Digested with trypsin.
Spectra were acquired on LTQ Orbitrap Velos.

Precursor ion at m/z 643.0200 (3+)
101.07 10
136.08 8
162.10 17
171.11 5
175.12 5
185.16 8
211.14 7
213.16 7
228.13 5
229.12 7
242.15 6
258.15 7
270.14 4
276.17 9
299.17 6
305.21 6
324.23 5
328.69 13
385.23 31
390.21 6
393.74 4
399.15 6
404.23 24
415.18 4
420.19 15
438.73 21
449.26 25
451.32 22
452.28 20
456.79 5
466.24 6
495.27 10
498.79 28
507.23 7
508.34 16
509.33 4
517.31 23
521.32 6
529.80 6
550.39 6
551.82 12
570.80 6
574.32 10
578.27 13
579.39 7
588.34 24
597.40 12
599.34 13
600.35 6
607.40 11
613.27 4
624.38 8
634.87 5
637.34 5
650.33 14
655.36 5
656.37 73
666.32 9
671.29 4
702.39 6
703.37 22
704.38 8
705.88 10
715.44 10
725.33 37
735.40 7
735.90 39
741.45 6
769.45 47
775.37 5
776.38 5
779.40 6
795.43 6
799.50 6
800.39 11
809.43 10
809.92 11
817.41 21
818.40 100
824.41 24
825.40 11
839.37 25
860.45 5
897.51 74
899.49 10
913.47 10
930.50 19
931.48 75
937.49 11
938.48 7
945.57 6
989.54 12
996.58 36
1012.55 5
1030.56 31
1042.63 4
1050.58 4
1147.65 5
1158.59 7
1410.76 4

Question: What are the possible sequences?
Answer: (+304.21)-FFGLQVLDN(+0.98)AIQTR [98%]

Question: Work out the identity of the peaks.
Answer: imm(Q) = 101.07 | int(GL) = 171.11 | y(1)+ = 175.12 | int(VL-CO) = 185.16 | int(VL) = 213.16 | int(QV) = 228.13 | int(LD) = 229.12 | int(LQ) = 242.15 | y(2)-H2O+ = 258.15 | y(2)+ = 276.17 | y(3)+ = 404.23 | int(LDN(+0.98)A) = 415.18 | b(1)+ = 452.28 | y(8)++ = 466.24 | y(4)+ = 517.31 | y(10)-H2O++ = 570.80 | y(5)+ = 588.34 | b(2)+ = 599.34 | prec-NH3+++ = 637.34 | b(3)+ = 656.37 | y(6)+ = 703.37 | a(4)+ = 741.45 | b(4)+ = 769.45 | y(7)-H2O+ = 800.39 | y(7)+ = 818.40 | b(5)+ = 897.51 | y(8)-H2O+ = 913.47 | y(8)+ = 931.48 | b(6)+ = 996.58 | y(9)+ = 1030.56 | y(10)+ = 1158.59 | b(10)+ = 1410.76

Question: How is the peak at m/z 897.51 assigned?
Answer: What appears at m/z 897.51 is b(5)+, namely the first 5 residues (FFGLQ), charge 1+.

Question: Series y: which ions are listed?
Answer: y1, y2, y3, y4, y5, y6, y7, y8, y9 and y10.

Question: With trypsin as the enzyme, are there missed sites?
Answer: No missed sites.

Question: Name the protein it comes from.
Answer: Exportin-1 (PTTT1_LOCUS33300, A0A8J9X6S1), residues 71 to 84.